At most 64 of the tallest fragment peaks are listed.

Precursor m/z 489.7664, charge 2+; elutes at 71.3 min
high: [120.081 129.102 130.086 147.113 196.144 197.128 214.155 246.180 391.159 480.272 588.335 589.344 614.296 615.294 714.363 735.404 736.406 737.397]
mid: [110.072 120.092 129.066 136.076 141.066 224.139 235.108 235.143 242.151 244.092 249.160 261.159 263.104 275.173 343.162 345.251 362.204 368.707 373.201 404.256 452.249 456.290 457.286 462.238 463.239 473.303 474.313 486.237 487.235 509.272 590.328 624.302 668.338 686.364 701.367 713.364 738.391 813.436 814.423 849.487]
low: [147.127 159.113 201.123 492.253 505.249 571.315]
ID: QLLDFSQK - 99%
Modifications: none
Chemical formula: C44H71N11O14
Precursor mass error: +0.1 ppm
Share of listed intensity explained: 31%
Bond coverage: 6 of 7
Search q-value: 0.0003
Protein: Exportin-1 (Xpo1, Q6P5F9)
Fragment assignments:
120.081	immonium F
129.102	y1-18
130.086	y1-17
147.113	y1
214.155	a2
224.139	b2-18
242.151	b2
275.173	y2
362.204	y3
452.249	b4-18
492.253	y4-17
509.272	y4
624.302	y5

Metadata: The sample comes from Mus musculus. Digest: trypsin. Which instrument and fragmentation? Orbitrap Exploris 480 and HCD.